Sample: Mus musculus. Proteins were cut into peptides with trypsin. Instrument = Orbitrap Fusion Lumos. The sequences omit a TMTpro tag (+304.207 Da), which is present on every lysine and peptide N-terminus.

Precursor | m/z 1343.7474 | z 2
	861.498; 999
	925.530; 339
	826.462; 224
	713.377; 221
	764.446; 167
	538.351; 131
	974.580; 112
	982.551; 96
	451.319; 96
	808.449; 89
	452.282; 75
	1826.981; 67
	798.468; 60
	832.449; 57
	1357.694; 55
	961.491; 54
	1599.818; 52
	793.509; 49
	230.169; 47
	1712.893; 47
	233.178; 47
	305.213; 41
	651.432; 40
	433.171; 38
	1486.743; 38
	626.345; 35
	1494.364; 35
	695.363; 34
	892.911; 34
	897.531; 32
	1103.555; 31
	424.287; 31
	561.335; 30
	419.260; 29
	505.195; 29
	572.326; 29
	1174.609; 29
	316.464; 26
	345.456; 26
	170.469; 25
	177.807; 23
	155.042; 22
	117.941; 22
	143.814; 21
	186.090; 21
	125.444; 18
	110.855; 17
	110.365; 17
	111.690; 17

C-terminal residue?
Lysine, K.

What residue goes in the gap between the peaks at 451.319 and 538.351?
That is a gap of 87.032, so it matches serine (S) (residue mass 87.032).

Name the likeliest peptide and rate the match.
FSSSIVGPYDEIILPPESK, probability 0.99

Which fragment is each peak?
305.213 = intact tag; 424.287 = a1; 433.171 = int. GPYD; 451.319 = y1; 452.282 = b1; 505.195 = int. PYDE; 538.351 = y2; 626.345 = b3; 695.363 = b4-H2O; 713.377 = b4; 764.446 = y4; 798.468 = a5; 808.449 = b5-H2O; 826.462 = b5; 861.498 = y5; 897.531 = a6; 925.530 = b6; 974.580 = y6; 982.551 = b7; 1357.694 = b10; 1486.743 = b11; 1599.818 = b12; 1712.893 = b13

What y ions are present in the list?
y1, y2, y4, y5 and y6.